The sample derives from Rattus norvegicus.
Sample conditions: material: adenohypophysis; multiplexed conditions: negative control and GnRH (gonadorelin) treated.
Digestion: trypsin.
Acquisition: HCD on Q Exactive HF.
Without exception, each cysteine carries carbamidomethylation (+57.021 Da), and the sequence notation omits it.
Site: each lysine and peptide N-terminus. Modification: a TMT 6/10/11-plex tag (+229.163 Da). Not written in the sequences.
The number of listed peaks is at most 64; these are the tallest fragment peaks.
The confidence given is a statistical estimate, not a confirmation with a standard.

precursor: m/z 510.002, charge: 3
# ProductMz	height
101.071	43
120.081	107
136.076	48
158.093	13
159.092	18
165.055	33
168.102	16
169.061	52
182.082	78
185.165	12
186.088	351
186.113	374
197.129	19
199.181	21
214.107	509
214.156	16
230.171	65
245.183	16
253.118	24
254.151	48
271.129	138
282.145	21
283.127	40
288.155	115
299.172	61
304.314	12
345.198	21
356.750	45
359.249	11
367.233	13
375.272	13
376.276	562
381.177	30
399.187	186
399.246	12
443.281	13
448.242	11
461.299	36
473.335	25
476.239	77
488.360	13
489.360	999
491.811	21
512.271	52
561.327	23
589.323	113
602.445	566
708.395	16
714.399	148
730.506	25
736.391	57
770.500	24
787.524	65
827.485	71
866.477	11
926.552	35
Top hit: VNVGDIVIIK, probability 99%
Elemental formula: C65[13C]8H128N14[15N]2O18 | Calculated monoisotopic mass: 1526.9802 Da | Intensity explained: 45% | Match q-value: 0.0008 | Protein: Phospholipid-transporting ATPase (Atp8a1, A6JDA0) | Position in protein: 151-160 | Organism: Rattus norvegicus
Peak identities: 230.171 -> intact tag, 245.183 -> y2++, 359.249 -> y1-NH3, 376.276 -> y1, 443.281 -> b2, 489.360 -> y2, 602.445 -> y3, 714.399 -> b5, 827.485 -> b6, 926.552 -> b7